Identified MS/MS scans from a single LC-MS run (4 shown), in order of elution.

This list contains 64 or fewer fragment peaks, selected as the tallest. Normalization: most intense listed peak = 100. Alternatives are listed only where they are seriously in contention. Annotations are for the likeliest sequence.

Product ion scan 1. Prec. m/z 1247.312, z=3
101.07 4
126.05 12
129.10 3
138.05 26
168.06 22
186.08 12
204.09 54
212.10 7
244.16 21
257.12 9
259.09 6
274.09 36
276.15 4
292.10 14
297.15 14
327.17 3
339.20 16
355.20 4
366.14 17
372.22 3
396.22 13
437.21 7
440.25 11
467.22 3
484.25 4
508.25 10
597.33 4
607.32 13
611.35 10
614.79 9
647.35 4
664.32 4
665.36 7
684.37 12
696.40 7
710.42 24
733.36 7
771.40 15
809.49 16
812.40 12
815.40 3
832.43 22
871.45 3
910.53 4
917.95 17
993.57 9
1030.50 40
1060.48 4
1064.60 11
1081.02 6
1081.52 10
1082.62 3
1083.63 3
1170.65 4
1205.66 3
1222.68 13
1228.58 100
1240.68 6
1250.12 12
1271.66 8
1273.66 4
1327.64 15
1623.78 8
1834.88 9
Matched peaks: 244.16 [y2]; 372.22 [y3]; 684.37 [y6]; 771.40 [y7]; 1060.48 [y10]; 1228.58 [y12]; 614.79 [y12²⁺]; 1327.64 [y13]; 664.32 [y13²⁺]; 1623.78 [y16]; 812.40 [y16²⁺]; 1834.88 [y18]; 917.95 [y18²⁺]; 1030.50 [y21²⁺]; 1081.02 [y22²⁺]; 1250.12 [y25²⁺]; 611.35 [b5]; 710.42 [b6]; 809.49 [b7]; 910.53 [b8]; 1082.62 [b10]; 1240.68 [b12]; 129.10 [y1-H2O]; 355.20 [y3-NH3]; 993.57 [b9-H2O]; 1064.60 [b10-H2O]; 1222.68 [b12-H2O]; 212.10 [internal-PN]; 257.12 [internal-QQ]; 297.15 [internal-PAQ]; 327.17 [internal-QTP]; 339.20 [internal-PLQ]; 396.22 [internal-PAQV]; 437.21 [internal-PGAPN]; 440.25 [internal-PLQT]; 484.25 [internal-QQQV]; 508.25 [internal-PNPAQ]; 607.32 [internal-PNPAQV]; 101.07 [Q immonium]; 1081.52 [y22²⁺ isotope]; 1083.63 [b10 isotope]
Match: LIQQQVVTTASAPLQTPGAPNPAQVPASSDSPSQQPK at M+1 [90%]
Molecular formula: C161H264N46O56 | Calculated monoisotopic mass: 3737.9224 Da | Observed mass: 3738.914 Da (M+1 peak)

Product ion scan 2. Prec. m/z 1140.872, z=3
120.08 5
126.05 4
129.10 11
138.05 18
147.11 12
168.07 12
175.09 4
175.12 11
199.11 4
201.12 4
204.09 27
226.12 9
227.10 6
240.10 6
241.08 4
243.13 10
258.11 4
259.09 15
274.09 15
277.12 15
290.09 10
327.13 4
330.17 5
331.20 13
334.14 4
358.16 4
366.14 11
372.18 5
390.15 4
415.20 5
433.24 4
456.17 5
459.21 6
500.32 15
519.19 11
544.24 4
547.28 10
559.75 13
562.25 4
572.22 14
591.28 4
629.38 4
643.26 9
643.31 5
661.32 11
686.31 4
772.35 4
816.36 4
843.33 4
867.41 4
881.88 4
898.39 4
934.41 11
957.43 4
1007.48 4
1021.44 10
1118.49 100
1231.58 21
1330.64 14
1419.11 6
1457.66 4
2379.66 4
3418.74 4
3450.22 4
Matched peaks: 147.11 [y1]; 433.24 [y5]; 547.28 [y7]; 1021.44 [y11]; 1118.49 [y12]; 559.75 [y12²⁺]; 1231.58 [y13]; 1330.64 [y14]; 334.14 [b3]; 562.25 [b5]; 661.32 [b6]; 934.41 [b9]; 129.10 [y1-H2O]; 415.20 [b4-H2O]; 544.24 [b5-H2O]; 643.31 [b6-H2O]; 772.35 [b7-H2O]; 330.17 [internal-TVE]; 358.16 [internal-EVE]; 372.18 [internal-LEE]; 572.22 [internal-PSEEE]
Match: TMTVEVEGSTVNDQQLEEVVLPSEEEGGGAGTK at M+1 [85%]
Molecular formula: C141H231N37O59S | Calculated monoisotopic mass: 3418.5934 Da | Observed mass: 3419.594 Da (M+1 peak)

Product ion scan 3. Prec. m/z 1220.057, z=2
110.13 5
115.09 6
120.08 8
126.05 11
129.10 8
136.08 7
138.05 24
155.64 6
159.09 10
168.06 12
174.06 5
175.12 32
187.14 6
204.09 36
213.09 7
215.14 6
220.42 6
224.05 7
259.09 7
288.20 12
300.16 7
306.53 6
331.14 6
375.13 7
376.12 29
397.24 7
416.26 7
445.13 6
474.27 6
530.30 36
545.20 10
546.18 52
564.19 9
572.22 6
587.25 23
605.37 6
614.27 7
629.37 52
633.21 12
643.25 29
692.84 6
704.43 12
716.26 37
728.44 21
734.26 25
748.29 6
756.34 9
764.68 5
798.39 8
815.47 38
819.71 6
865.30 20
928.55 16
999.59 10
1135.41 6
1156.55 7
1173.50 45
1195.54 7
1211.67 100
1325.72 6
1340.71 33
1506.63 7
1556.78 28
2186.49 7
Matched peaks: 175.12 [y1]; 288.20 [y2]; 416.26 [y3]; 530.30 [y4]; 629.37 [y5]; 728.44 [y6]; 815.47 [y7]; 928.55 [y8]; 999.59 [y9]; 1211.67 [y11]; 1340.71 [y12]; 1556.78 [y14]; 213.09 [internal-PD]; 259.09 [internal-EE]
Match: (+43.01)-MNSSTSTMSEEPDALSVVNQLR [99%]
Molecular formula: C97H163N29O40S2 | Calculated monoisotopic mass: 2438.1054 Da | Observed mass: 2438.099 Da

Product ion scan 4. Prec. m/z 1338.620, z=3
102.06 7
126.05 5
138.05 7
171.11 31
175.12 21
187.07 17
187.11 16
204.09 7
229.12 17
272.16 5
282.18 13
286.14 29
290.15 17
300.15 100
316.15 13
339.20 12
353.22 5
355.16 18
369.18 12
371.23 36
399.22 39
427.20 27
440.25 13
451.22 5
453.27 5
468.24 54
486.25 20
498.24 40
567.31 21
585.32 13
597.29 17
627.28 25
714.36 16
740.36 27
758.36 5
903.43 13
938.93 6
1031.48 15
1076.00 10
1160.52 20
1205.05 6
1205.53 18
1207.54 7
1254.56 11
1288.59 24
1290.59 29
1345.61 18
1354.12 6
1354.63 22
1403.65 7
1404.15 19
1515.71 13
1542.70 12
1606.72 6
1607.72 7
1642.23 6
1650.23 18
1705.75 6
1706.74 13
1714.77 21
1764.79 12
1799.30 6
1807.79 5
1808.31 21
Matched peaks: 175.12 [y1]; 290.15 [y2]; 427.20 [y3]; 498.24 [y4]; 627.28 [y5]; 740.36 [y6]; 903.43 [y7]; 1031.48 [y8]; 1160.52 [y9]; 1288.59 [y10]; 1515.71 [y12]; 758.36 [y12²⁺]; 1076.00 [y17²⁺]; 1205.05 [y19²⁺]; 1254.56 [y20²⁺]; 1354.12 [y22²⁺]; 1403.65 [y23²⁺]; 1606.72 [y26²⁺]; 1650.23 [y27²⁺]; 1714.77 [y28²⁺]; 1807.79 [y30²⁺]; 171.11 [b2]; 300.15 [b3]; 399.22 [b4]; 486.25 [b5]; 585.32 [b6]; 714.36 [b7]; 1207.54 [b11]; 1345.61 [y22-NH3²⁺]; 1705.75 [y28-H2O²⁺]; 1799.30 [y30-NH3²⁺]; 468.24 [b5-H2O]; 567.31 [b6-H2O]; 272.16 [a3]; 371.23 [a4]; 187.07 [internal-GE]; 187.11 [internal-VS]; 229.12 [internal-EV]; 286.14 [internal-GEV]; 316.15 [internal-EVS]; 102.06 [E immonium]; 1354.63 [y22²⁺ isotope]; 1404.15 [y23²⁺ isotope]
Match: LGEVSVESENYVQAVEEFQSC(+57.02)LNLQEQYLEAHDR at M+1 [90%]
Molecular formula: C172H262N46O63S | Calculated monoisotopic mass: 4011.8433 Da | Observed mass: 4012.838 Da (M+1 peak)

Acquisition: The sample was prepared from Homo sapiens. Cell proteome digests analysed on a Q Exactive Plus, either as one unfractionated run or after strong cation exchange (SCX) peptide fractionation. Sample conditions: method: strong cation exchange fractionation; extract: strong cation exchange peptide fraction; fraction: SCX fraction 2. The protease used was trypsin. Fragmentation method: HCD.